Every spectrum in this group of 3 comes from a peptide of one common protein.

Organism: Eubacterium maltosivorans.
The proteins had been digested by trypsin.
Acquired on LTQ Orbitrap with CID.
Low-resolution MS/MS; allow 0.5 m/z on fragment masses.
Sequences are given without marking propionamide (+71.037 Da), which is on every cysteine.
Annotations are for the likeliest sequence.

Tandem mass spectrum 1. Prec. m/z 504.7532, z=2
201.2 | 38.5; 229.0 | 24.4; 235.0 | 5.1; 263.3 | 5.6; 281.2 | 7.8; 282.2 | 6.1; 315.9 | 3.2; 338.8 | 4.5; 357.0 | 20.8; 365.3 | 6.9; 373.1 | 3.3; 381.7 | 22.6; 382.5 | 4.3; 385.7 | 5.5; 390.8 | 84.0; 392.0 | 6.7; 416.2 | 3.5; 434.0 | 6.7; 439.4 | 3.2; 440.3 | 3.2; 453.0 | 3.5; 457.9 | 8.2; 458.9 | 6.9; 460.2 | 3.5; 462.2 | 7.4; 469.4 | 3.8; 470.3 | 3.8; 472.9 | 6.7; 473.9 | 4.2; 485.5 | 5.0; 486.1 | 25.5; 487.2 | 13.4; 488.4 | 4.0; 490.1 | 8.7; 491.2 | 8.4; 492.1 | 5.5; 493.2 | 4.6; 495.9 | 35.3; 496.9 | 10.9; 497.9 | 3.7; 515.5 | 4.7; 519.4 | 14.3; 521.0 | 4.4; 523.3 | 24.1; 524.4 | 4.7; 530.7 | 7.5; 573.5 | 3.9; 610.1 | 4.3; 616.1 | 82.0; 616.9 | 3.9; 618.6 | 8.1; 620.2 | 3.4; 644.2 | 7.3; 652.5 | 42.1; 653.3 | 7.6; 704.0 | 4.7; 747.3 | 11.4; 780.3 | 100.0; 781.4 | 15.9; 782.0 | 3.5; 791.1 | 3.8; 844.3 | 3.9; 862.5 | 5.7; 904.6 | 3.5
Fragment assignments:
| m/z | ion |
|---|---|
| 201.2 | a2 |
| 229.0 | b2 |
| 357.0 | b3 |
| 381.7 | y7-H2O++ |
| 390.8 | y7++ |
| 486.1 | b4 |
| 495.9 | parent-H2O++ |
| 523.3 | y5 |
| 524.4 | y5 M+1 |
| 644.2 | b6 |
| 652.5 | y6 |
| 653.3 | y6 M+1 |
| 780.3 | y7 |
| 781.4 | y7 M+1 |
| 844.3 | b8-H2O |
Putative IDs:
- DIQEGTFAK (99%)

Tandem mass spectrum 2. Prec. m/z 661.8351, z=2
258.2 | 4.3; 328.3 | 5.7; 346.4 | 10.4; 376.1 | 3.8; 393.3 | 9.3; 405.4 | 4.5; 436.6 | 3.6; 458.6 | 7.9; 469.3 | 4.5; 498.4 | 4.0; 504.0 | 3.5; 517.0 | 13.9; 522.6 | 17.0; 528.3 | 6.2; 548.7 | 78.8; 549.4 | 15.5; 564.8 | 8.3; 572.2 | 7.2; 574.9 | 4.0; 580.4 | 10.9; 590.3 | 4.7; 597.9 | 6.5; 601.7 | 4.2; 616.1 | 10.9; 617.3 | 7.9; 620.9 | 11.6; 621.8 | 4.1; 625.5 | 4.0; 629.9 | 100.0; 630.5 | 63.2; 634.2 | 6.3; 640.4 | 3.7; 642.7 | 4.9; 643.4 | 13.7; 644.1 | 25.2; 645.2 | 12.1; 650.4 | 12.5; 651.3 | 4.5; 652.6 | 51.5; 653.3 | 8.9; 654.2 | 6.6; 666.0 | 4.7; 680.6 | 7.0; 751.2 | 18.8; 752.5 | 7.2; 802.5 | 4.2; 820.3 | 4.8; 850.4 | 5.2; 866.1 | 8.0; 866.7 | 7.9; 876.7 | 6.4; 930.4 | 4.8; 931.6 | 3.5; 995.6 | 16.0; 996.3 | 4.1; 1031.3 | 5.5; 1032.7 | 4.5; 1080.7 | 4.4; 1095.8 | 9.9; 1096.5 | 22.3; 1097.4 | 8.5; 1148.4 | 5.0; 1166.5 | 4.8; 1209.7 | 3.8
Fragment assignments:
| m/z | ion |
|---|---|
| 328.3 | b3 |
| 393.3 | y3 |
| 498.4 | y8++ |
| 522.6 | y4 |
| 548.7 | y9++ |
| 572.2 | b5 |
| 650.4 | y5 |
| 651.3 | y5 M+1 |
| 652.6 | parent-H2O++ |
| 751.2 | y6 |
| 930.4 | b8 |
| 931.6 | b8 M+1 |
| 995.6 | y8 |
| 1096.5 | y9 |
| 1097.4 | y9 M+1 |
| 1209.7 | y10 |
Putative IDs:
- IITEDTKEAM(+15.99)R (99%)

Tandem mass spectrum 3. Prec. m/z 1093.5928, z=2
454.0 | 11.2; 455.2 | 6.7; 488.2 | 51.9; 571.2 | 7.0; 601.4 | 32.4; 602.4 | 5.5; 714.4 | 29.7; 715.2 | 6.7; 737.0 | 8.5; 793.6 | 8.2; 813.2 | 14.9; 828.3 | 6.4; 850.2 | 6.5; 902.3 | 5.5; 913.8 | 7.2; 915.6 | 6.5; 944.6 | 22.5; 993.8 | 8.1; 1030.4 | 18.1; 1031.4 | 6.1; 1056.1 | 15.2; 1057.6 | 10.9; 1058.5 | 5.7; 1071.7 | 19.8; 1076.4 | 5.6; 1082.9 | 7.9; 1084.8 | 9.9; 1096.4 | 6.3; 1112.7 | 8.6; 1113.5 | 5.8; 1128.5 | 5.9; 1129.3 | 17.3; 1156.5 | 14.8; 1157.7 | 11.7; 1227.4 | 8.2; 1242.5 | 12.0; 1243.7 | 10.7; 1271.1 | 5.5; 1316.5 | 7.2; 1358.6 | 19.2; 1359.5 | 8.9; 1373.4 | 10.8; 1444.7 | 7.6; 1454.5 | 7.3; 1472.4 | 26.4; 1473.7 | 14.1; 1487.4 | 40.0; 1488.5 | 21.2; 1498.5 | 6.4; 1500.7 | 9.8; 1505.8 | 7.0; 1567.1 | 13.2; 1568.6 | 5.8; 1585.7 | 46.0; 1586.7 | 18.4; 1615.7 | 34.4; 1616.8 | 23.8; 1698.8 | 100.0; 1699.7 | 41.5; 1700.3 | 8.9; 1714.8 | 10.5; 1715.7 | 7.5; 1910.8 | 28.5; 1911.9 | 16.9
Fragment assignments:
| m/z | ion |
|---|---|
| 454.0 | b5-H2O |
| 488.2 | y4 |
| 571.2 | b6 |
| 601.4 | y5 |
| 602.4 | y5 M+1 |
| 714.4 | y6 |
| 715.2 | y6 M+1 |
| 737.0 | b14++ |
| 793.6 | b15++ |
| 813.2 | y7 |
| 828.3 | b8 |
| 944.6 | y8 |
| 993.8 | y18++ |
| 1030.4 | b10 |
| 1031.4 | b10 M+1 |
| 1057.6 | y9 |
| 1058.5 | y9 M+1 |
| 1129.3 | b11 |
| 1156.5 | y10 |
| 1157.7 | y10 M+1 |
| 1242.5 | b12 |
| 1243.7 | b12 M+1 |
| 1358.6 | y12 |
| 1359.5 | y12 M+1 |
| 1373.4 | b13 |
| 1444.7 | a14 |
| 1454.5 | b14-H2O |
| 1472.4 | b14 |
| 1487.4 | y13 |
| 1488.5 | y13 M+1 |
| 1568.6 | b15-NH3 |
| 1585.7 | b15 |
| 1586.7 | b15 M+1 |
| 1615.7 | y14 |
| 1616.8 | y14 M+1 |
| 1698.8 | b16 |
| 1699.7 | b16 M+1 |
| 1714.8 | y15 |
| 1715.7 | y15 M+1 |
| 1910.8 | b18 |
| 1911.9 | b18 M+1 |
Putative IDs:
- TVAEAVKESDVIMVLLPDEK (99%)

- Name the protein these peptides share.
  Ketol-acid reductoisomerase (NADP(+)) (ilvC, A0A4P9C686).

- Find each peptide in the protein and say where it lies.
  TVAEAVKESDVIMVLLPDEK (66-85), IITEDTKEAMR (266-276), DIQEGTFAK (281-289).

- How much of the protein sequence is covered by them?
  40 of 329 residues, which is 12%.